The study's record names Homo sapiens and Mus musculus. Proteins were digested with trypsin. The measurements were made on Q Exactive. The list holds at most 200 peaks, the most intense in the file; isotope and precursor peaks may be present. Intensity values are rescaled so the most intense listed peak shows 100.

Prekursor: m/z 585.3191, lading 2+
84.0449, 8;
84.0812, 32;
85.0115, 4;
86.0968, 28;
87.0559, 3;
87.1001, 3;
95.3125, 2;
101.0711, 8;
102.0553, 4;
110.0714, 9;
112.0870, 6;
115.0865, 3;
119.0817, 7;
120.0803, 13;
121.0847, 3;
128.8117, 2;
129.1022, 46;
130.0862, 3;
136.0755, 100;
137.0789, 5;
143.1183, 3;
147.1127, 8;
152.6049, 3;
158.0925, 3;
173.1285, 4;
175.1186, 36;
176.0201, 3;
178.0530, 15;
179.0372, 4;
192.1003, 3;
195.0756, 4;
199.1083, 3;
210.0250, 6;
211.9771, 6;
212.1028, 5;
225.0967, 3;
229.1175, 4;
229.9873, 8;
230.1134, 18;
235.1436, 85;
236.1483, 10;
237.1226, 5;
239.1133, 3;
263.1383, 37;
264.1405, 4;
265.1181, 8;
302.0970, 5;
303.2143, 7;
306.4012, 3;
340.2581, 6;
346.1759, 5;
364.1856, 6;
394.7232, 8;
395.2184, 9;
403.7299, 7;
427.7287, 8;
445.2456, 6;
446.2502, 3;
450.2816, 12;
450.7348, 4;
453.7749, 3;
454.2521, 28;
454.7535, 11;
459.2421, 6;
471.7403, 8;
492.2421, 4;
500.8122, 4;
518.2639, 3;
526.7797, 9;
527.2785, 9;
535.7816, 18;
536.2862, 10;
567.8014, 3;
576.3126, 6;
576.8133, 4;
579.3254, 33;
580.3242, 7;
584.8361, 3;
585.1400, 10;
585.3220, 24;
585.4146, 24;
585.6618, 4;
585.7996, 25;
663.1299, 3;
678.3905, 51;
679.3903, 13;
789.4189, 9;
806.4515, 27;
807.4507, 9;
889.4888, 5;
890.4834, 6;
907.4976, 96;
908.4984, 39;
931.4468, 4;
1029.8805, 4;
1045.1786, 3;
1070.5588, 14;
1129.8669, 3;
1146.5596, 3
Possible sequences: {"VYTQVEFKR": "secure"}
Elemental formula: C54H84N14O15; Precursor error: -0.4 ppm; Bonds covered: 8 of 8; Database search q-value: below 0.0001; Observed mass: 1168.624 Da; Residues the ladder does not order: none
Identified fragments:
imm. E-H2O 84.0449
imm. K-NH3 84.0812
imm. Q 101.0711
imm. E 102.0553
imm. R-NH3 112.0870
imm. F 120.0803
imm. F iso1 121.0847
imm. Y 136.0755
imm. Y iso1 137.0789
y1-NH3 158.0925
y1 175.1186
internal TQ-H2O 212.1028
internal VE 229.1175
internal TQ 230.1134
a2 235.1436
a2 iso1 236.1483
internal YT-CO 237.1226
b2 263.1383
b2 iso1 264.1405
internal YT 265.1181
y2 303.2143
b3-H2O 346.1759
b3 364.1856
y6-H2O^2 394.7232
y6-NH3^2 395.2184
y6^2 403.7299
y7-H2O^2 445.2456
y3 450.2816
y7^2 454.2521
y7^2 iso1 454.7535
b4 492.2421
y8-H2O^2 526.7797
y8-H2O^2 iso1 527.2785
y8^2 535.7816
y8^2 iso1 536.2862
precursor-H2O^2 576.3126
precursor-H2O^2 iso1 576.8133
y4 579.3254
y4 iso1 580.3242
precursor^2 585.3220
y5 678.3905
y5 iso1 679.3903
y6-NH3 789.4189
y6 806.4515
y6 iso1 807.4507
y7-H2O 889.4888
y7 907.4976
y7 iso1 908.4984
y8 1070.5588